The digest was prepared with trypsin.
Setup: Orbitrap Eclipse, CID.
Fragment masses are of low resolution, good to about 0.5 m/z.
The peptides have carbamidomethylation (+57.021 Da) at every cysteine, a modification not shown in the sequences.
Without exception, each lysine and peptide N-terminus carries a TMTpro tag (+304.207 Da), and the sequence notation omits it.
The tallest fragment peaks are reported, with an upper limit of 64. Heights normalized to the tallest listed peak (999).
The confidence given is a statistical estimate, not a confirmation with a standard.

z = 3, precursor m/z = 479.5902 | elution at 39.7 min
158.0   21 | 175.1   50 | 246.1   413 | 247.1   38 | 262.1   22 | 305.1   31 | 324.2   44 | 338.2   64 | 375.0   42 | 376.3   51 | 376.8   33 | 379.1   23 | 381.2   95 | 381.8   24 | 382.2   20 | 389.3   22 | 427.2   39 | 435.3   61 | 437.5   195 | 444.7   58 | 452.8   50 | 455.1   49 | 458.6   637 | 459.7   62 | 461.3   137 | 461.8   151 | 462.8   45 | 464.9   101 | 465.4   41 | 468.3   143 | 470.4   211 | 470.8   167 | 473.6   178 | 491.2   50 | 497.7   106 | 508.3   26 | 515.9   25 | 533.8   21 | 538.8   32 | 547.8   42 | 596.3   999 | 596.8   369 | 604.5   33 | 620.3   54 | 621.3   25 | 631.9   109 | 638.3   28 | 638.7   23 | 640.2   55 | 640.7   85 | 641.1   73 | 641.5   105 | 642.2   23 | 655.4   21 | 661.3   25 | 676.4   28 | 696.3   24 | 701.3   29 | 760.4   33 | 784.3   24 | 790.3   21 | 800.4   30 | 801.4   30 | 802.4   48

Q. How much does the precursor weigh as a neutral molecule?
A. Taking the proton mass 1.00728 off the m/z and then multiplying by 3 gives 1435.749 Da.

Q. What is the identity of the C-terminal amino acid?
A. Arginine, written R.

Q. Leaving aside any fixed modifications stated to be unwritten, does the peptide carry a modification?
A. No, there is none to report.

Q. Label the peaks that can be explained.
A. b8(2+) 596.3, y2 246.1, b9(2+) 631.9, b4(2+) 381.2, b1 376.3, y1 175.1, y6 676.4, y4 508.3, y7 790.3

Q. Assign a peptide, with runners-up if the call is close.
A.
1. ADRNPAFDAR | 0.99